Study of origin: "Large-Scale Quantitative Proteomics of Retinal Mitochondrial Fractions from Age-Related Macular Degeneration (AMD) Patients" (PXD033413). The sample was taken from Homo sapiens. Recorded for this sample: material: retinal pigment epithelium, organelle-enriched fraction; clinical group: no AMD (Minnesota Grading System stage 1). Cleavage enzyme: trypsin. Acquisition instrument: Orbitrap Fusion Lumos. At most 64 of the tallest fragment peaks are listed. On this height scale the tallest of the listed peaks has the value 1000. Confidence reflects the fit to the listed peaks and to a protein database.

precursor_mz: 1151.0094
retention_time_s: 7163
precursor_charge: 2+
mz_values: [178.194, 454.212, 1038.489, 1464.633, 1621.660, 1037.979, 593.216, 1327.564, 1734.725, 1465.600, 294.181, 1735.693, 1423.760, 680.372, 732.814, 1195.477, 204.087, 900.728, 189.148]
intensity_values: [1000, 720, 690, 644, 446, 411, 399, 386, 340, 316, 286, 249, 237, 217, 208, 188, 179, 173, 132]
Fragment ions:
294.181,y2
454.212,y3
680.372,y5
1038.489,y8
1327.564,y10
1464.633,y11
732.814,y11^2
1037.979,y17^2
1734.725,b15
593.216,b6-H2O
Best candidate: [Gln->pyro-Glu]-QDPGTELLHC[Carbamidomethyl]ENEDLIC[Carbamidomethyl]FK
P(correct): 0.90
Other candidates: none close
Monoisotopic mass: 2300.0089 Da; Matched intensity: 60%; Bonds covered: 8 of 18; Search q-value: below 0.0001; Protein match: Adenosine 5'-monophosphoramidase HINT3 (HINT3, Q9NQE9); Location: 57-75; Taxon: Homo sapiens; Neutral mass: 2300.004 Da; Order taken from the database: Q1-D2, P3-L8, C10-E11, N12-D14, F18-K19